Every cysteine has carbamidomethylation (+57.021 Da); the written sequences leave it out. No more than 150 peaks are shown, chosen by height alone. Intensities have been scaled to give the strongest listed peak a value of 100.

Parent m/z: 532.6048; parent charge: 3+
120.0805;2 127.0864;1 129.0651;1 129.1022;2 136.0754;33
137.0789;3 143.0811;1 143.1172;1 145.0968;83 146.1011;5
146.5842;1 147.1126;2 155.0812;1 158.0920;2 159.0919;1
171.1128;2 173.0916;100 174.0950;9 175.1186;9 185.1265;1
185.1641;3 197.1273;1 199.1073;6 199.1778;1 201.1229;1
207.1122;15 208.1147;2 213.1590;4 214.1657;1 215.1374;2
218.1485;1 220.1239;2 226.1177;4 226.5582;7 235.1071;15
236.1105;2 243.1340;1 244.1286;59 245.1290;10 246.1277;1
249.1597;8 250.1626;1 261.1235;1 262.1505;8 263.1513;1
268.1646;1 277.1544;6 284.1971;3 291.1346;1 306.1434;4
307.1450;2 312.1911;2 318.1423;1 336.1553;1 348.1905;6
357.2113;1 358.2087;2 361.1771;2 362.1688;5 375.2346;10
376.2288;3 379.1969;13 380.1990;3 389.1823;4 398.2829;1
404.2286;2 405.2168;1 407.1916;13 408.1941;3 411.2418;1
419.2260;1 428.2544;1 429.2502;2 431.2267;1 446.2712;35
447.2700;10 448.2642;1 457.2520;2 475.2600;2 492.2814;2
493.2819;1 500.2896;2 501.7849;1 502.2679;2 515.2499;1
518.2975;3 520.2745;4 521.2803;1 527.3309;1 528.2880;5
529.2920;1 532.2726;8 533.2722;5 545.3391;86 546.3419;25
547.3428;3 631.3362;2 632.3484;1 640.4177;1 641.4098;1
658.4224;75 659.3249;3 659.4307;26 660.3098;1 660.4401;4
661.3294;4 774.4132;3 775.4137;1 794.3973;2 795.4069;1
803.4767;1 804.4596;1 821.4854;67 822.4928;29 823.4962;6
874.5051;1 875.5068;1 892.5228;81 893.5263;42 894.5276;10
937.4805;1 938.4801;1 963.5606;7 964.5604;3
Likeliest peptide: RAQTAMYIEQWAK [75%]
Fragment matches:
129.1022	y1-H2O
136.0754	immonium Y
137.0789	immonium Y 13C
147.1126	y1
159.0919	immonium W
201.1229	y2-NH3
218.1485	y2
220.1239	b4-H2O^2
379.1969	y6-NH3^2
404.2286	y3
457.2520	b4
500.2896	a5
528.2880	b5
529.2920	b5 13C
631.3362	a6
659.3249	b6
661.3294	y5
774.4132	y6
775.4137	y6 13C
937.4805	y7
938.4801	y7 13C

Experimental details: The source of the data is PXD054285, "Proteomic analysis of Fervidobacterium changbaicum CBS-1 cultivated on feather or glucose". Species: Fervidobacterium changbaicum. Comparative shotgun proteomics of the thermophilic bacterium Fervidobacterium changbaicum CBS-1 grown anaerobically on chicken feather or glucose as sole carbon source. Cellular proteome and exoproteome were analysed to find enzymes involved in feather keratin degradation. Sample details: strain: CBS-1; genome: CP026721. Cleaved with trypsin. Spectrometer: Orbitrap Exploris 480.